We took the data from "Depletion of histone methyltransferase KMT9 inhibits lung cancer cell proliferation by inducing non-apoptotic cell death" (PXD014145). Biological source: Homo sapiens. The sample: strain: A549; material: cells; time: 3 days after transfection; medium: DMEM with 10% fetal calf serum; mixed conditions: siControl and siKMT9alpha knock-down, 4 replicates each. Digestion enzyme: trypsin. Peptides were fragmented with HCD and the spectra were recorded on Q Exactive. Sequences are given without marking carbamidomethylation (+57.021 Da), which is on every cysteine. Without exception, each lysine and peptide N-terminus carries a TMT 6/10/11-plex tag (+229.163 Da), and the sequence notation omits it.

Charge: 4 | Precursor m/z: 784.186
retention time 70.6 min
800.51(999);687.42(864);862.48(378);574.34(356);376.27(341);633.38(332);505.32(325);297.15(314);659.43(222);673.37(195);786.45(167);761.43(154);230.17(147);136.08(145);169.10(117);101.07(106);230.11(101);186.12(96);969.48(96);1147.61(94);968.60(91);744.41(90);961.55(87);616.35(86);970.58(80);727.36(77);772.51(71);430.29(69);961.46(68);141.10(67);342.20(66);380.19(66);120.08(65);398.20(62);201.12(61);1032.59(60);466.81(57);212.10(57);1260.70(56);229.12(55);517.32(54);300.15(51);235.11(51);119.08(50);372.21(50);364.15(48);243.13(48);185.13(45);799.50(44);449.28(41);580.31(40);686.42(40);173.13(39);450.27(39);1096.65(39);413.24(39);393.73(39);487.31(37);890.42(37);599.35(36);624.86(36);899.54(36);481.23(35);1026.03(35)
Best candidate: SLSGLLPAQTSLEYALLDAVTQQEK
Chance of being right: 0.90
Other candidates: none in contention
Mods: only the fixed ones
Molecular formula: C134[13C]8H235N31[15N]2O45
Calculated mass: 3132.7324 Da
Share of listed intensity explained: 81%
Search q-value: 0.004
Protein: NHL repeat-containing protein 2 (NHLRC2, Q8NBF2)
Precursor neutral mass: 3132.715 Da
Residues whose order the peaks leave open: S1-L2, P7-A8, T10-L16
Assigned peaks:
800.51: b6
687.42: b5
862.48: y5
574.34: b4
376.27: y1
633.38: y3
505.32: y2
297.15: int. PAQ
659.43: a5
761.43: y4
230.17: intact tag
136.08: Y immonium
169.10: int. PA
101.07: Q immonium
230.11: int. QT
1147.61: y8
968.60: b8
744.41: y4-NH3
961.55: y6
616.35: y3-NH3
772.51: a6
430.29: b2
141.10: int. PA-CO
342.20: int. LLD
398.20: int. PAQT
201.12: int. LS
1032.59: y7
212.10: int. QT-H2O
1260.70: y9
229.12: int. LD
517.32: b3
300.15: int. LDA
235.11: int. YA
372.21: y4-H2O(2+)
364.15: int. EYA
243.13: int. LE
185.13: int. AL
173.13: int. LS-CO
1096.65: b9
413.24: int. ALLD
487.31: y2-H2O